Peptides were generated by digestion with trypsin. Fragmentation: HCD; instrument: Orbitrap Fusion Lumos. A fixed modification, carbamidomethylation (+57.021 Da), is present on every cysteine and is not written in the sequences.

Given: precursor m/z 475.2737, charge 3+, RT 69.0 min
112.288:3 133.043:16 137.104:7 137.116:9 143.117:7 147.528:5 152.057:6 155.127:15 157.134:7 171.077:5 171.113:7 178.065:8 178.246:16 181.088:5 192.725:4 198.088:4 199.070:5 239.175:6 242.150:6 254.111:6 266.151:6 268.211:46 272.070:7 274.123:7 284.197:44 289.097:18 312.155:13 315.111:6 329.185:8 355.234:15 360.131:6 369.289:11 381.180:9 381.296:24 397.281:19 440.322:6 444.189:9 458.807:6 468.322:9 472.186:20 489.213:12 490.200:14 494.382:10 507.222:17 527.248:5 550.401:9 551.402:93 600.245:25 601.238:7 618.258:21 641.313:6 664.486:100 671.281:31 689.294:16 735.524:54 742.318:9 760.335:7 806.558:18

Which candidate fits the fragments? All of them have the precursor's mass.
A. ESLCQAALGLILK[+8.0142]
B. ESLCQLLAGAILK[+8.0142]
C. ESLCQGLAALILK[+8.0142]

Answer A: ESLCQAALGLILK[+8.0142].

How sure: high
Peak annotations: 155.127 -> y1 +K[+8.0142]; 268.211 -> y2 +L; 381.296 -> y3 +I; 494.382 -> y4 +L; 551.402 -> y5 +G; 664.486 -> y6 +L; 735.524 -> y7 +A; 806.558 -> y8 +A; 490.200 -> b4; 618.258 -> b5 +Q; 689.294 -> b6 +A; 760.335 -> b7 +A; 137.116 -> y1-18; 199.070 -> b2-18; 312.155 -> b3-18; 472.186 -> b4-18; 600.245 -> b5-18; 601.238 -> b5-17; 671.281 -> b6-18; 742.318 -> b7-18; 143.117 -> int(LG-28); 171.113 -> int(LG); 242.150 -> int(ALG); 274.123 -> int(LC); 284.197 -> int(LGL); 289.097 -> int(CQ); 355.234 -> int(ALGL); 397.281 -> int(LGLI); 489.213 -> int(SLCQ); 133.043 -> immonium C(cam)